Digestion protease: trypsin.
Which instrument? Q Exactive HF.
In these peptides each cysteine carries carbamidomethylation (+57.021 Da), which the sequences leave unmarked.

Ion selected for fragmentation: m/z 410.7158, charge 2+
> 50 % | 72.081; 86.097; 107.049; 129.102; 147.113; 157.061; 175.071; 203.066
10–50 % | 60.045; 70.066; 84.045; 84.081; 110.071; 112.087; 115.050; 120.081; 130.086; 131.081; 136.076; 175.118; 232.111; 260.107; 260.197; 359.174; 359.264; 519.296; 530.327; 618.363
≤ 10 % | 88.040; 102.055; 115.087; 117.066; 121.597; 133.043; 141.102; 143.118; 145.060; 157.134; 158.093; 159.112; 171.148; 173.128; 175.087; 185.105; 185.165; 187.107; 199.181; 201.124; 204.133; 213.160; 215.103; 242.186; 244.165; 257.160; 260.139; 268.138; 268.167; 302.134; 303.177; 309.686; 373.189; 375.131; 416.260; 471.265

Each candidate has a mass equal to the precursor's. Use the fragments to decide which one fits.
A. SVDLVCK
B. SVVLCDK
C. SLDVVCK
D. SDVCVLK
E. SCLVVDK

The answer is D.

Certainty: 0.99
Assigned peaks:
147.113 y1
260.197 y2
359.264 y3
519.296 y4
618.363 y5
309.686 y5++
203.066 b2
302.134 b3
129.102 y1-H2O
130.086 y1-NH3
242.186 y2-H2O
60.045 a1
175.071 a2
185.165 int VL-CO
187.107 int DV-CO
213.160 int VL
215.103 int DV
232.111 int VC-CO
260.107 int VC
359.174 int VCV
373.189 int CVL
375.131 int DVC
72.081 immonium V
84.081 immonium K-NH3
86.097 immonium L/I
88.040 immonium D
133.043 immonium C(cam)